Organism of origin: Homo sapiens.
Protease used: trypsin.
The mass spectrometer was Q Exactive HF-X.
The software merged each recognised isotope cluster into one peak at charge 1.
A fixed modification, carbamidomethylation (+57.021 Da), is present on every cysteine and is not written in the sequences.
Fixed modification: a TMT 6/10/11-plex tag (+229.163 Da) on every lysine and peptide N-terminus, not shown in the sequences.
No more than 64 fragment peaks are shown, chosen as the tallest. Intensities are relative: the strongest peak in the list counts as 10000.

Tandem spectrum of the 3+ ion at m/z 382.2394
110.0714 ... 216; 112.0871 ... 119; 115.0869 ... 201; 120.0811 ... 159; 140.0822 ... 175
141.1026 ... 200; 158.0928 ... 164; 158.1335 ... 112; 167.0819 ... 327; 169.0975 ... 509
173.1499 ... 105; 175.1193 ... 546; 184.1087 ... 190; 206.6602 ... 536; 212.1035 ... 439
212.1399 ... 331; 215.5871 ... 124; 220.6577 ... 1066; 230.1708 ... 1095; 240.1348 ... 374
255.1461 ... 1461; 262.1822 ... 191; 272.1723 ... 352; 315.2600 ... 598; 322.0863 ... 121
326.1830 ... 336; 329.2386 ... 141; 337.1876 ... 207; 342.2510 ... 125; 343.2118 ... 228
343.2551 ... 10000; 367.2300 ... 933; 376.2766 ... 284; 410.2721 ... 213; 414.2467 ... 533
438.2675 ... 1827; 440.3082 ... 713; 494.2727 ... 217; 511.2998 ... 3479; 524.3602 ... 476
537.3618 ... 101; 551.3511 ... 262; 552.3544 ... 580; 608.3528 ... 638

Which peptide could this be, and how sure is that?
LPPPPAAPR - 0.99

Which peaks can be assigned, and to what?
112.0871 (immonium R-NH3), 141.1026 (int. PA-CO), 158.0928 (y(1)-NH3), 169.0975 (int. PA), 175.1193 (y(1)), 230.1708 (intact tag), 240.1348 (int. PAA), 255.1461 (y(2)-NH3), 272.1723 (y(2)), 315.2600 (a(1)), 326.1830 (y(3)-NH3), 337.1876 (int. PPAA), 343.2118 (y(3)), 343.2551 (b(1)), 414.2467 (y(4)), 440.3082 (b(2)), 494.2727 (y(5)-NH3), 511.2998 (y(5)), 537.3618 (b(3)), 608.3528 (y(6))

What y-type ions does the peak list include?
y1, y2, y3, y4, y5 and y6.

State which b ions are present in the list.
b1, b2 and b3.